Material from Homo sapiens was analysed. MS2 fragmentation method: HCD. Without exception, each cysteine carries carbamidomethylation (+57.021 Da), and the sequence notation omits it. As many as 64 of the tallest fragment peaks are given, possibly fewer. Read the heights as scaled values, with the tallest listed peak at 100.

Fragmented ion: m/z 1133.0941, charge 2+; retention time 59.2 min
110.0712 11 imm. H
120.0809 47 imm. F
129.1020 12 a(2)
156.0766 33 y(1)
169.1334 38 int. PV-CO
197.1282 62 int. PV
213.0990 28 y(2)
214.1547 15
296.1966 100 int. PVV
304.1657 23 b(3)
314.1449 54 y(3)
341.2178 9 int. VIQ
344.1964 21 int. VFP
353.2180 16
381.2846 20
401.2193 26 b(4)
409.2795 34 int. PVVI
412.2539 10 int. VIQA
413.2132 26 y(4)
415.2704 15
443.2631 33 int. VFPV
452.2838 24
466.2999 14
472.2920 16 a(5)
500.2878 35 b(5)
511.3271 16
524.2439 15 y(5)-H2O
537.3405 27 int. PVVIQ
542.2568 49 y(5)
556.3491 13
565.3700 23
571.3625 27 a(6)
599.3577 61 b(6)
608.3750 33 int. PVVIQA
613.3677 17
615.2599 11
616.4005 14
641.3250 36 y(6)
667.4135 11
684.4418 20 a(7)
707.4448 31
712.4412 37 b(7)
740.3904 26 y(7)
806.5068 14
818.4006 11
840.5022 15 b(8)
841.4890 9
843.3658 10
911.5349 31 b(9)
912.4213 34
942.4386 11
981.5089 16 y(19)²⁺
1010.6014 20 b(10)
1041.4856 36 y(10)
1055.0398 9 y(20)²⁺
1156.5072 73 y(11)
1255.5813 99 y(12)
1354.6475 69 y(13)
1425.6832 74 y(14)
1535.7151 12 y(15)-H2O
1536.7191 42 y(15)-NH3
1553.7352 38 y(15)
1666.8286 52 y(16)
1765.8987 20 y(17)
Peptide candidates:
1) GVFPVVIQAVVDEGDVVEVTGH (0.99)
PTMs: none; Molecular formula: C102H161N25O33; Mass error: +2.1 ppm; Matched intensity: 83%; Cleavages seen: 18 of 21; Organism: Homo sapiens; Residues whose order the peaks leave open: G1-V2, E13-D15